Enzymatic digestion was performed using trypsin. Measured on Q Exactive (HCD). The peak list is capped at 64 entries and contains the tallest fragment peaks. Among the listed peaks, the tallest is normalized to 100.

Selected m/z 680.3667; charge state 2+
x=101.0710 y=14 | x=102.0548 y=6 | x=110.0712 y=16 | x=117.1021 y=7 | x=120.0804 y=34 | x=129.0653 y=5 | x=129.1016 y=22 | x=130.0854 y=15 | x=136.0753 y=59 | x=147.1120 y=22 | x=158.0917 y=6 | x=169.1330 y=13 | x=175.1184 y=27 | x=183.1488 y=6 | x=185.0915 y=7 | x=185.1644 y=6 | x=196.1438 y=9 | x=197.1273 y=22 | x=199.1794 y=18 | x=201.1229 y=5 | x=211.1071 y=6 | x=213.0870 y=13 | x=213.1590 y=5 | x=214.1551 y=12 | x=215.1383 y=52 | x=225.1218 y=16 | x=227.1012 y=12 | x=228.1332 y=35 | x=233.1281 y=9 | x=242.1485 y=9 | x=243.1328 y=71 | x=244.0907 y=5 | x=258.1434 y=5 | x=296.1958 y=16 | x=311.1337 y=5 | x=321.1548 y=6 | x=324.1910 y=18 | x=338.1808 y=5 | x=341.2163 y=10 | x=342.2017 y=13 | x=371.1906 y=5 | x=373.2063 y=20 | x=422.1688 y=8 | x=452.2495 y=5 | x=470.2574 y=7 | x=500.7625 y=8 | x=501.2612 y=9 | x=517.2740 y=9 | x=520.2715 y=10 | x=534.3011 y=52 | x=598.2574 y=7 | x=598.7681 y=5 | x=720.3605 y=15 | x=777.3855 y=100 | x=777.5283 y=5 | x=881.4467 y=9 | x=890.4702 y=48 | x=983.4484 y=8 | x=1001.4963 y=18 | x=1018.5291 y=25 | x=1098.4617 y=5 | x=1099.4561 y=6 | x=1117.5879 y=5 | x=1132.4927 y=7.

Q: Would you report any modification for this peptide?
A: No, nothing to report.

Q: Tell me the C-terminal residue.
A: R (arginine).

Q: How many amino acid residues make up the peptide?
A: Length: 12 residues.

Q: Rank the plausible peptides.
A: ELVQLGGEPVYR
Reliability: near certain, 99%
Other candidates: none

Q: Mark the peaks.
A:
- y7, 777.3855
- b2, 243.1328
- imm(Y), 136.0753
- a2, 215.1383
- y4, 534.3011
- y8, 890.4702
- int(VQ), 228.1332
- y1, 175.1184
- y9, 1018.5291
- int(PV), 197.1273
- b3-18, 324.1910
- y9-17, 1001.4963
- b2-18, 225.1218
- y6, 720.3605
- imm(Q), 101.0710
- int(PV-28), 169.1330
- b3, 342.2017
- int(QL-28), 214.1551
- int(EP), 227.1012
- int(LVQ), 341.2163
- y4-17, 517.2740
- int(QL), 242.1485
- y9-18^2+ isotope, 501.2612
- y9-18^2+, 500.7625
- b4, 470.2574
- y1-17, 158.0917
- int(LV-28), 185.1644
- a1, 102.0548
- y2-17, 321.1548
- int(LV), 213.1590
- b4-18, 452.2495
- y2, 338.1808
- int(GGE), 244.0907
- y10, 1117.5879

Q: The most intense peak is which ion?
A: Ion: y7. m/z: 777.3855. Corresponds to the last 7 residues (GGEPVYR), charge 1+.